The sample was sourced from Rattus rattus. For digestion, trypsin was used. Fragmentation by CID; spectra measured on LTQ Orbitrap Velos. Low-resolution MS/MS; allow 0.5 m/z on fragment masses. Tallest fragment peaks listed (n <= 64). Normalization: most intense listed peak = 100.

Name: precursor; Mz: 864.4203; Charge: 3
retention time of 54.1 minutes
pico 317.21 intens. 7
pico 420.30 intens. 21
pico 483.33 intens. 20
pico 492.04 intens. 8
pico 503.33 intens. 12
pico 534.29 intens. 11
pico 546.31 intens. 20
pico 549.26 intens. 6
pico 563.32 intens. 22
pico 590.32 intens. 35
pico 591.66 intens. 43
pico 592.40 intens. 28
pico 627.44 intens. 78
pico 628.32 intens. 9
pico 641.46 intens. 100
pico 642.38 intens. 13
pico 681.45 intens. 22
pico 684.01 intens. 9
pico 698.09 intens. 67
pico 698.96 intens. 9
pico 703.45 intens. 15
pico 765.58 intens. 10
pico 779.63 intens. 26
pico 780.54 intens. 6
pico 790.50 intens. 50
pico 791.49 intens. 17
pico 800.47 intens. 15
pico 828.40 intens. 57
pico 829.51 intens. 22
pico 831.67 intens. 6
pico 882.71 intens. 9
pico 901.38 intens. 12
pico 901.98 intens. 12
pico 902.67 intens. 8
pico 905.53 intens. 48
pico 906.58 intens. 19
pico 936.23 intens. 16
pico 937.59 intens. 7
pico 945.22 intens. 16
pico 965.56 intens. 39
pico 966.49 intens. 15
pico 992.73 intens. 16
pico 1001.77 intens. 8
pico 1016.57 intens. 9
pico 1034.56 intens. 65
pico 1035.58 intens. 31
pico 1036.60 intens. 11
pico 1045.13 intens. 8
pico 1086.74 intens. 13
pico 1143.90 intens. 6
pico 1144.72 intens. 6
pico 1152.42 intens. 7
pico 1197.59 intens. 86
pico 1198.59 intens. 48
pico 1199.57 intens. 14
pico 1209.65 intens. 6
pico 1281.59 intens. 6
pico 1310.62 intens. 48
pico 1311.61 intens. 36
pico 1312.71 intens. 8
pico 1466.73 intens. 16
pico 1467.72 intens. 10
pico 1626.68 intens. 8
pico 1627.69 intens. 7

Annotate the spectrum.
420.30: b1+, 483.33: b5++, 503.33: y4+, 534.29: b2+, 563.32: b6++, 590.32: y5+, 591.66: b7++, 641.46: b8++, 681.45: b3+, 698.09: b9++, 703.45: y6+, 779.63: b10++, 790.50: y7+, 791.49: y7+ M+1, 800.47: a4+, 828.40: b4+, 829.51: b4+ M+1, 882.71: y15++, 901.38: b12++, 905.53: y8+, 906.58: y8+ M+1, 937.59: a5+, 945.22: b13++, 965.56: b5+, 966.49: b5+ M+1, 992.73: b14-H2O++, 1001.77: b14++, 1016.57: y9-H2O+, 1034.56: y9+, 1035.58: y9+ M+1, 1045.13: b15++, 1086.74: y18++, 1152.42: b17++, 1197.59: y10+, 1198.59: y10+ M+1, 1281.59: b8+, 1310.62: y11+, 1311.61: y11+ M+1, 1466.73: y13+, 1467.72: y13+ M+1, 1626.68: y14+, 1627.69: y14+ M+1

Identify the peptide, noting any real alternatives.
(itraq8)-DNFFHC(cam)GVLYEDSLSSQIR
Assignment confidence: 0.99

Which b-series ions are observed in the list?
b1, b2, b3, b4, b5, b6, b7, b8, b9, b10, b12, b13, b14, b15 and b17.